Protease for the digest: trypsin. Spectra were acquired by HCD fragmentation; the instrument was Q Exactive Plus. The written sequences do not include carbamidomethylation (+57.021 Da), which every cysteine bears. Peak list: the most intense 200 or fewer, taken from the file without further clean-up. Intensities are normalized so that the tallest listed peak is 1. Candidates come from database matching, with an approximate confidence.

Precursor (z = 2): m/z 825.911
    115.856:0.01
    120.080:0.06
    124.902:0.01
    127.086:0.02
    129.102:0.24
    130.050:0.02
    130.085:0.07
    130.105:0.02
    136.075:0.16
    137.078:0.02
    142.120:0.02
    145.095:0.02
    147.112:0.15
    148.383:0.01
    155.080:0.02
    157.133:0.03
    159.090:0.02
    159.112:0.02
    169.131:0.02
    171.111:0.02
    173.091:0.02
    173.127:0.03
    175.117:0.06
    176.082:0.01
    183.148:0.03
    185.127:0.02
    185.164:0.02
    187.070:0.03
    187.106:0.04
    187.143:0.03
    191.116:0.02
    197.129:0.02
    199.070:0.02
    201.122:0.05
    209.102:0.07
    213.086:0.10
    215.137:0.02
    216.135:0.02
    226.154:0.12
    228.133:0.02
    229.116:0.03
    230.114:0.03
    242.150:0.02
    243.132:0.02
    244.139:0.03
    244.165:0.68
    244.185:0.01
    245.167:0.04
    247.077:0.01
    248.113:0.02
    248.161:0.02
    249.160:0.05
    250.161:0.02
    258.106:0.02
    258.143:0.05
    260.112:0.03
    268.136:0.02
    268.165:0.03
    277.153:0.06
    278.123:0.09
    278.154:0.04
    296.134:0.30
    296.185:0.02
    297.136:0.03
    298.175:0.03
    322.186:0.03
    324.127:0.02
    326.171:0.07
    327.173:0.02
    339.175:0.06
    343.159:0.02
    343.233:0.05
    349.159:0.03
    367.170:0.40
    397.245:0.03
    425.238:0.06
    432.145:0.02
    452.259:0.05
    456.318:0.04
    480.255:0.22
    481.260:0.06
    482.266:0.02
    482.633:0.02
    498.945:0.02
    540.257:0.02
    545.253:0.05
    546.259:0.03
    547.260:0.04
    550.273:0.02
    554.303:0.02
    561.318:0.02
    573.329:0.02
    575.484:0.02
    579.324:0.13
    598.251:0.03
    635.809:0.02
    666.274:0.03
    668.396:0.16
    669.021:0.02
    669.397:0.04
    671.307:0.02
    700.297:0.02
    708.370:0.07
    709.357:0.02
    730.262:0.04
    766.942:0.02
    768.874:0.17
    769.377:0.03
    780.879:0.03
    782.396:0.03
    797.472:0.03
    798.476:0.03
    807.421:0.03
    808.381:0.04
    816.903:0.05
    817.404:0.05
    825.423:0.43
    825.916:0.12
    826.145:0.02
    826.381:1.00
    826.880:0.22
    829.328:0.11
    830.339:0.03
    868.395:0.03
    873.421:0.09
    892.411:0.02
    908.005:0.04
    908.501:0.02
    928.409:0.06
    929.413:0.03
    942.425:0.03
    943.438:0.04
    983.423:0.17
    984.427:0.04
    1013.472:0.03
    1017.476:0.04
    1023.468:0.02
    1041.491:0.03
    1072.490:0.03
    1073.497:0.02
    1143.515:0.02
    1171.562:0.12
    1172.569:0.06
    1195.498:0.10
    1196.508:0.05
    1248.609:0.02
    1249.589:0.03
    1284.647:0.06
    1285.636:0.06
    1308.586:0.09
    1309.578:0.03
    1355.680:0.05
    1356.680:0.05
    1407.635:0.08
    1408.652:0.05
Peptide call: ASHAIVECDPDLVPK, 99%
Modifications: only the fixed ones
Elemental formula: C71H115N19O24S
Share of listed intensity explained: 49%
Cleavages seen: 11 of 14
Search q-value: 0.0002
Observed mass: 1649.807 Da
Order not fixed by the main ion series: A1-H3, P10-D11
Ions assigned: 129.10 y1-H2O, 130.09 y1-NH3, 130.11 y1-H2O 13C, 147.11 y1, 157.13 internal-AI-CO, 169.13 internal-VP-CO, 185.13 internal-AI, 197.13 internal-VP, 201.12 internal-VE-CO, 209.10 internal-HA, 213.09 internal-DP, 226.15 y2-H2O, 229.12 internal-VE, 244.17 y2, 245.17 y2 13C, 268.14 a3, 278.12 b3-H2O, 296.13 b3, 297.14 b3 13C, 322.19 internal-HAI, 326.17 internal-PDL, 327.17 internal-PDL 13C, 339.18 a4, 343.23 y3, 349.16 b4-H2O, 367.17 b4, 425.24 internal-PDLV, 452.26 a5, 456.32 y4, 480.26 b5, 481.26 b5 13C, 482.27 b5 13C2, 561.32 b6-H2O, 579.32 b6, 598.25 b11^2, 668.40 y6, 669.40 y6 13C, 708.37 b7, 816.90 p-H2O^2, 817.40 p-NH3^2, 868.40 b8, 983.42 b9, 984.43 b9 13C, 1072.49 y9, 1073.50 y9 13C, 1171.56 y10, 1172.57 y10 13C, 1195.50 b11, 1196.51 b11 13C, 1284.65 y11, 1308.59 b12, 1355.68 y12, 1356.68 y12 13C, 1407.64 b13